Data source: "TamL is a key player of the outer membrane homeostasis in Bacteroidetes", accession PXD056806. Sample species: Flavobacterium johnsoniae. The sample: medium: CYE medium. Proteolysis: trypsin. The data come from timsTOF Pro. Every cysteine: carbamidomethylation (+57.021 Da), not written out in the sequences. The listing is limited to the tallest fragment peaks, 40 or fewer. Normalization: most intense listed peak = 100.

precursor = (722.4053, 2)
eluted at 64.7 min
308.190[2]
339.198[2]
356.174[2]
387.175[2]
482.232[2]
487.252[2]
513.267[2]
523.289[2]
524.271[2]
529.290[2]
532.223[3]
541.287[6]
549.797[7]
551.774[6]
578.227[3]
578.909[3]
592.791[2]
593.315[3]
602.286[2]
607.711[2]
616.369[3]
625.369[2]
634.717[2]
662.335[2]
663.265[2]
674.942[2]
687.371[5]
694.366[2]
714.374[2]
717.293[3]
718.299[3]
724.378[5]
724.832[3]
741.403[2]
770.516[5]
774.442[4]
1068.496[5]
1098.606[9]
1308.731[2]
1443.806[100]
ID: KIEDAIASLENIK
ID confidence: 90%
Mods: none
Chemical formula: C63H110N16O22
Theoretical neutral mass: 1442.7981 Da
Precursor error: -1.4 ppm
Bonds covered: 3 of 12
Source protein: Hydrophobic/amphiphilic exporter-1, HAE1 family (SAMN05444388_101682, A0A1M5H3U1)
Position in protein: 66-78
Species: Flavobacterium johnsoniae
Observed mass: 1442.796 Da
Residues whose order the peaks leave open: K1-I6, L9-K13
Assigned peaks: 1443.806 [prec], 724.378 [b7-NH3], 774.442 [y7], 616.369 [y5], 593.315 [y11-NH3++], 741.403 [b7]